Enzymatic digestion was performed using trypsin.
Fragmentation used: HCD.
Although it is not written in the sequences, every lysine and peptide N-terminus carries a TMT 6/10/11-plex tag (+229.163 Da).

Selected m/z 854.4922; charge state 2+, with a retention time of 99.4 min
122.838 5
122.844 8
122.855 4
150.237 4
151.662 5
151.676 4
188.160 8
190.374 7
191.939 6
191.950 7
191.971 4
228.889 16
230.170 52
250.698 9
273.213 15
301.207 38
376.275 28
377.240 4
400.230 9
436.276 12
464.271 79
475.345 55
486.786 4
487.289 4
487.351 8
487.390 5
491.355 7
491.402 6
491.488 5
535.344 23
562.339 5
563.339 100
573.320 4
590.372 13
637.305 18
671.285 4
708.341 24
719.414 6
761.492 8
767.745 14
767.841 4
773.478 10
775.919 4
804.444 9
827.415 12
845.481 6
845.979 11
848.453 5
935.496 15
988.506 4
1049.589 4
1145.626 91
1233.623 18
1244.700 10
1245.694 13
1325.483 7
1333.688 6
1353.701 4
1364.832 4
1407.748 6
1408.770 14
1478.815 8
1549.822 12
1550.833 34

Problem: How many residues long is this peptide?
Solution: 11 residues.

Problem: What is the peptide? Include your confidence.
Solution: AYVPLSEEDVK, 90%

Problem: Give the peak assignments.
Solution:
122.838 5 unassigned
122.844 8 unassigned
122.855 4 unassigned
150.237 4 unassigned
151.662 5 unassigned
151.676 4 unassigned
188.160 8 unassigned
190.374 7 unassigned
191.939 6 unassigned
191.950 7 unassigned
191.971 4 unassigned
228.889 16 unassigned
230.170 52 intact tag
250.698 9 unassigned
273.213 15 a1
301.207 38 b1
376.275 28 y1
377.240 4 unassigned
400.230 9 unassigned
436.276 12 a2
464.271 79 b2
475.345 55 y2
486.786 4 unassigned
487.289 4 unassigned
487.351 8 unassigned
487.390 5 unassigned
491.355 7 unassigned
491.402 6 unassigned
491.488 5 unassigned
535.344 23 a3
562.339 5 unassigned
563.339 100 b3
573.320 4 y8++
590.372 13 y3
637.305 18 unassigned
671.285 4 int PLSEED
708.341 24 unassigned
719.414 6 y4
761.492 8 unassigned
767.745 14 unassigned
767.841 4 unassigned
773.478 10 b5
775.919 4 unassigned
804.444 9 unassigned
827.415 12 unassigned
845.481 6 precursor-H2O++
845.979 11 precursor-H2O++ isotope
848.453 5 y5
935.496 15 y6
988.506 4 unassigned
1049.589 4 unassigned
1145.626 91 y8
1233.623 18 b9
1244.700 10 y9
1245.694 13 y9 isotope
1325.483 7 unassigned
1333.688 6 unassigned
1353.701 4 unassigned
1364.832 4 unassigned
1407.748 6 y10
1408.770 14 unassigned
1478.815 8 unassigned
1549.822 12 unassigned
1550.833 34 unassigned

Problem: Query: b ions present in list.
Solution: b1, b2, b3, b5 and b9.

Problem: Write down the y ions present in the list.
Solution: y1, y2, y3, y4, y5, y6, y8, y9 and y10.

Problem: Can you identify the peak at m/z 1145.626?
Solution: The ion observed at m/z 1145.626 is y8. It represents the last 8 residues (PLSEEDVK), charge 1+.